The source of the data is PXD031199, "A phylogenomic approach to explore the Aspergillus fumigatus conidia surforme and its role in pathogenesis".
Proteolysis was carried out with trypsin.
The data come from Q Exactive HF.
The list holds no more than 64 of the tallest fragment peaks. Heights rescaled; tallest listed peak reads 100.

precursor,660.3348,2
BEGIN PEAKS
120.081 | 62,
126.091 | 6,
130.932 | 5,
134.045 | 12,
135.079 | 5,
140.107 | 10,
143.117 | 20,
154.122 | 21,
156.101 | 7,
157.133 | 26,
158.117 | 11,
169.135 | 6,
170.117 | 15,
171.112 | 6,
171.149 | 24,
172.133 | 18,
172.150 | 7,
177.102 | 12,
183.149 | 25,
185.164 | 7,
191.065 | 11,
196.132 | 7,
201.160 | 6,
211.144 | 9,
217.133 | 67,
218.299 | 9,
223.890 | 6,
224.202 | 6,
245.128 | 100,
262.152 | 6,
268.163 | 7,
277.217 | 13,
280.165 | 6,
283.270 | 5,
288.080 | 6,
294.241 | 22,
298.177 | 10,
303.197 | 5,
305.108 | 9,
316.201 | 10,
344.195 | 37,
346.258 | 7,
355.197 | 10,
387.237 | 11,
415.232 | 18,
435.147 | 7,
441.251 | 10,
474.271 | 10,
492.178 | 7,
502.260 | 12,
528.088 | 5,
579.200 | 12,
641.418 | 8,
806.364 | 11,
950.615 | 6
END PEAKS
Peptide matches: {"AVPFVPISGFNGD": "99%"}
Mods: none
Chemical formula: C62H90N14O18
Matched intensity: 35%
Bond coverage: 7 of 12
Measured neutral mass: 1318.655 Da
Peptide ends: one end was not made by the enzyme
Order not fixed by the main ion series: A1-V2, P6-F10
Peaks accounted for:
BEGIN PEAKS
120.081 | 62 immonium F,
126.091 | 6 unassigned,
130.932 | 5 unassigned,
134.045 | 12 y1,
135.079 | 5 unassigned,
140.107 | 10 unassigned,
143.117 | 20 a2,
154.122 | 21 unassigned,
156.101 | 7 unassigned,
157.133 | 26 unassigned,
158.117 | 11 unassigned,
169.135 | 6 unassigned,
170.117 | 15 unassigned,
171.112 | 6 b2,
171.149 | 24 unassigned,
172.133 | 18 unassigned,
172.150 | 7 unassigned,
177.102 | 12 unassigned,
183.149 | 25 unassigned,
185.164 | 7 unassigned,
191.065 | 11 y2,
196.132 | 7 unassigned,
201.160 | 6 unassigned,
211.144 | 9 unassigned,
217.133 | 67 unassigned,
218.299 | 9 unassigned,
223.890 | 6 unassigned,
224.202 | 6 unassigned,
245.128 | 100 unassigned,
262.152 | 6 unassigned,
268.163 | 7 b3,
277.217 | 13 unassigned,
280.165 | 6 internal-PIS-H2O,
283.270 | 5 unassigned,
288.080 | 6 y3-NH3,
294.241 | 22 unassigned,
298.177 | 10 internal-PIS,
303.197 | 5 unassigned,
305.108 | 9 y3,
316.201 | 10 unassigned,
344.195 | 37 internal-VPF,
346.258 | 7 unassigned,
355.197 | 10 internal-PISG,
387.237 | 11 a4,
415.232 | 18 b4,
435.147 | 7 y4-NH3,
441.251 | 10 internal-PFVP,
474.271 | 10 unassigned,
492.178 | 7 unassigned,
502.260 | 12 internal-PISGF,
528.088 | 5 unassigned,
579.200 | 12 y6-NH3,
641.418 | 8 unassigned,
806.364 | 11 y8,
950.615 | 6 unassigned
END PEAKS